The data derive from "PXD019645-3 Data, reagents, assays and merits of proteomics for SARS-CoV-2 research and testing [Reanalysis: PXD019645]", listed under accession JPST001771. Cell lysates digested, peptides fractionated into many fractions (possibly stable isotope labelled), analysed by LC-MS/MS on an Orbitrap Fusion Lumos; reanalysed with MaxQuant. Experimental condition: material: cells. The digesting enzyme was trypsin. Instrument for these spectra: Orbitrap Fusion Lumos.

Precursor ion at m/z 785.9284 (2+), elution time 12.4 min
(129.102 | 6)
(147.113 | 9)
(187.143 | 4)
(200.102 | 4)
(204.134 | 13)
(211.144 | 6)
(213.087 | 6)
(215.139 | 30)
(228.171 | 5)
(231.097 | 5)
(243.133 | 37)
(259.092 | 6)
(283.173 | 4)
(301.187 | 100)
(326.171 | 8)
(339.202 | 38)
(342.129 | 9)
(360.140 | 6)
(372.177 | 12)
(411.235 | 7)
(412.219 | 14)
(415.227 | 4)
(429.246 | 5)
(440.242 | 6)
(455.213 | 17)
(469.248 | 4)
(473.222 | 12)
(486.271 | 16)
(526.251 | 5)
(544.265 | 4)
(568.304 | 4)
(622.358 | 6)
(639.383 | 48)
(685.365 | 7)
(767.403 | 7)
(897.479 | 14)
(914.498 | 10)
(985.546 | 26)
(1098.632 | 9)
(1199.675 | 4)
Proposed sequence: LEETLAQFPLQPGK - 99%
Molecular formula: C72H115N17O22; Monoisotopic mass: 1569.8403 Da; Precursor mass error: +1.3 ppm; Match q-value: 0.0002; Precursor neutral mass: 1569.842 Da; Order not shown by the fragments: L1-E2, A6-F8, P9-L10
Fragment matches: 147.113 y1 | 204.134 y2 | 301.187 y3 | 429.246 y4 | 639.383 y6 | 985.546 y9 | 1098.632 y10 | 1199.675 y11 | 243.133 b2 | 372.177 b3 | 473.222 b4 | 129.102 y1-H2O | 411.235 y4-H2O | 412.219 y4-NH3 | 622.358 y6-NH3 | 897.479 y8-NH3 | 455.213 b4-H2O | 215.139 a2 | 200.102 int AQ | 211.144 int PL | 213.087 int ET-H2O | 231.097 int ET | 259.092 int EE | 339.202 int PLQ | 342.129 int EET-H2O | 360.140 int EET | 486.271 int QFPL